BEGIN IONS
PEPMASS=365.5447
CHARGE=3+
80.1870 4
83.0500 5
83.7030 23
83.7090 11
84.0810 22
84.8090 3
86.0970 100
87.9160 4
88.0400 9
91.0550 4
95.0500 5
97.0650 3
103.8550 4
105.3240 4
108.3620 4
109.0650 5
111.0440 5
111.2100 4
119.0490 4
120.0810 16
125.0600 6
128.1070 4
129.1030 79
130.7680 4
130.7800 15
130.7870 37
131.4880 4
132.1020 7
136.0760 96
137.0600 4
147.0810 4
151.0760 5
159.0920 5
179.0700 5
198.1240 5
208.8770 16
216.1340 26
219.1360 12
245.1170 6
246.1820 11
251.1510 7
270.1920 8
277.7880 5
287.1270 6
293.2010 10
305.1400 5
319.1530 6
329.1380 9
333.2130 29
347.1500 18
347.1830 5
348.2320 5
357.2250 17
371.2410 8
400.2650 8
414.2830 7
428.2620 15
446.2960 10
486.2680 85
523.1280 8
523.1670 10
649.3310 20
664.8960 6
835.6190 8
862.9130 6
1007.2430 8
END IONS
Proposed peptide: RLTDYISKV
Confidence: 99%
Competing matches: none in contention
Formula: C49H83N13O15
Calculated monoisotopic mass: 1093.6132 Da
Cleavages seen: 6 of 8
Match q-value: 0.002
Organism: Homo sapiens
Order taken from the database: R1-L2, K8-V9
Fragment ions:
* 84.0810 = Imm-K-NH3
* 86.0970 = Imm-L/I
* 88.0400 = Imm-D
* 136.0760 = Imm-Y
* 198.1240 = int SK-H2O
* 216.1340 = int SK
* 246.1820 = y2
* 270.1920 = b2
* 333.2130 = y3
* 371.2410 = b3
* 446.2960 = y4
* 486.2680 = b4
* 649.3310 = b5

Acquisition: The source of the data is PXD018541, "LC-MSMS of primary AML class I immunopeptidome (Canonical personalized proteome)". The specimen is from Homo sapiens. Conditions of this sample: material: leukemic blasts; clinical group: acute myeloid leukemia; extract: MHC class I peptides. Take into account that no protease digestion was applied to these peptides. For these measurements the instrument was Q Exactive HF.